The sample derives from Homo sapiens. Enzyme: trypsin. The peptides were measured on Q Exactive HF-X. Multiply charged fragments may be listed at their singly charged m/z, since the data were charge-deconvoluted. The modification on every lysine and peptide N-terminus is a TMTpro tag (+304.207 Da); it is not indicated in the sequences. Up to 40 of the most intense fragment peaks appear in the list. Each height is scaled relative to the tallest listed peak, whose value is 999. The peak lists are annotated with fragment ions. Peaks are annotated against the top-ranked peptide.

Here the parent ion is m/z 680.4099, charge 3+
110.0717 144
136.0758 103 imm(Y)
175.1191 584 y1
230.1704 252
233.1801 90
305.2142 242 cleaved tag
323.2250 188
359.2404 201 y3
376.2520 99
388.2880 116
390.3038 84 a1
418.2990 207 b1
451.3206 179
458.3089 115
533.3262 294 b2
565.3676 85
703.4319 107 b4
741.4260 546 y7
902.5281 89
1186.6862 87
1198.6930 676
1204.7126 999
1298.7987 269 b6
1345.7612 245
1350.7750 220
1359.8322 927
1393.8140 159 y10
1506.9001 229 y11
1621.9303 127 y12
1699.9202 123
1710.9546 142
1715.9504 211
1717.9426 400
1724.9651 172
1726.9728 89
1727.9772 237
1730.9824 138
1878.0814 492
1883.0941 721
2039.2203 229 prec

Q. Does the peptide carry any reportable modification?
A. No modifications to list.

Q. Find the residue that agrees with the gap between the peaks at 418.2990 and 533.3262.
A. The residue matching the gap of 115.0272 is aspartate (D), residue mass 115.0269.

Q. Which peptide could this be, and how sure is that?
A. LDLGYKPGVEAIR, confident